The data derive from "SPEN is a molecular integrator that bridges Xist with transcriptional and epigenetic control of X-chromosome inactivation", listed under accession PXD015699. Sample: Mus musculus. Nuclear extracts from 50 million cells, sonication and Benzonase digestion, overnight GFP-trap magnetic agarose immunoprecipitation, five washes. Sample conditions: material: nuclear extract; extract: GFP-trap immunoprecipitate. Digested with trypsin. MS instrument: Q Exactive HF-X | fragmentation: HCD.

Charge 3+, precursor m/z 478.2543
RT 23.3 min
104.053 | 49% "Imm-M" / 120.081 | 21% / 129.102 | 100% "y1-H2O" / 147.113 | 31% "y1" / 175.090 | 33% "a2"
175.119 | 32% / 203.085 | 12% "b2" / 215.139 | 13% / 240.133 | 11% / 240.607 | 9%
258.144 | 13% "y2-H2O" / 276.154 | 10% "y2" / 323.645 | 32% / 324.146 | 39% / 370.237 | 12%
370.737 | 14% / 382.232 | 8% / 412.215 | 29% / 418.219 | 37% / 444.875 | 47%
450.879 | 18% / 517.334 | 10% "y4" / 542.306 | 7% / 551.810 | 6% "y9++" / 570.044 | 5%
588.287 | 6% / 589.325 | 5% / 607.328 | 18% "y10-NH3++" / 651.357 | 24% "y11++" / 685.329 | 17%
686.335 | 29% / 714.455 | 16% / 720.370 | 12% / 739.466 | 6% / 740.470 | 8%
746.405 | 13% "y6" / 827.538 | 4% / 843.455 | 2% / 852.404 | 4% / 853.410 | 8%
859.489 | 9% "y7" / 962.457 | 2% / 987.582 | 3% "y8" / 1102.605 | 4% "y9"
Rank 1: MAQDKINDIKEK
Estimated probability: 99%
Monoisotopic mass: 1431.7392 Da
Precursor mass error: +1.3 ppm
Bonds covered: 9 of 11
Protein: DNA repair protein RAD50 (Rad50, P70388)
Protein positions: 939-950
Taxon: Mus musculus
Observed mass: 1431.741 Da